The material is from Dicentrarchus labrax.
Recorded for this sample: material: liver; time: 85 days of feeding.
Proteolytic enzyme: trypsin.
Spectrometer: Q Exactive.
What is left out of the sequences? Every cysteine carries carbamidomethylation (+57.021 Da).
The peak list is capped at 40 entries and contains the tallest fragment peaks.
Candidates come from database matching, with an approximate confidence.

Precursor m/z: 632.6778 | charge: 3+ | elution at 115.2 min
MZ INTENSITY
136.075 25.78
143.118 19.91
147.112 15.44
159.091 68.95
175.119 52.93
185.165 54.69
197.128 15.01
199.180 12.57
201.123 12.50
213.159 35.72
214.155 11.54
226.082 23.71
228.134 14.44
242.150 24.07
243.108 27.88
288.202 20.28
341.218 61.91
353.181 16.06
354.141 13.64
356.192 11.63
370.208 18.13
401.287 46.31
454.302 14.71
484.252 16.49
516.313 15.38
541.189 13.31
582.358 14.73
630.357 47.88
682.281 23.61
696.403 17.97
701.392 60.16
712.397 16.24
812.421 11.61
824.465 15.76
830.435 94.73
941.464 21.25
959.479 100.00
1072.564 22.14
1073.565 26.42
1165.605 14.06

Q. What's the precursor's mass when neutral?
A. 1895.012 Da. Working: subtract the proton mass 1.00728 from the m/z, then multiply by 3.

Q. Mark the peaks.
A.
mz,ion
175.119,y1
288.202,y2
401.287,y3
516.313,y4
630.357,y5
701.392,y6
830.435,y7
959.479,y8
1072.564,y9
213.159,b2
341.218,b3
454.302,b4
582.358,b5
696.403,b6
824.465,b7
812.421,y7-H2O
941.464,y8-H2O
185.165,a2
214.155,int(QL-CO)
228.134,int(VQ)
242.150,int(QL)
243.108,int(QN)
356.192,int(LQN)
370.208,int(QLQ)
484.252,int(QLQN)
1073.565,y9 13C

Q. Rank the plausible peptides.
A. IVQLQNQLEEANDLLR
Reliability: 0.99

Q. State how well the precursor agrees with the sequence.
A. The theoretical value, m/z 632.6777, yields a relative error of +0.2 ppm.

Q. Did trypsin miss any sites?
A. None were missed.

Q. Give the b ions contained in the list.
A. b2, b3, b4, b5, b6 and b7.

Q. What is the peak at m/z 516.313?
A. The ion y4 accounts for m/z 516.313: the last 4 residues (DLLR), charge 1+.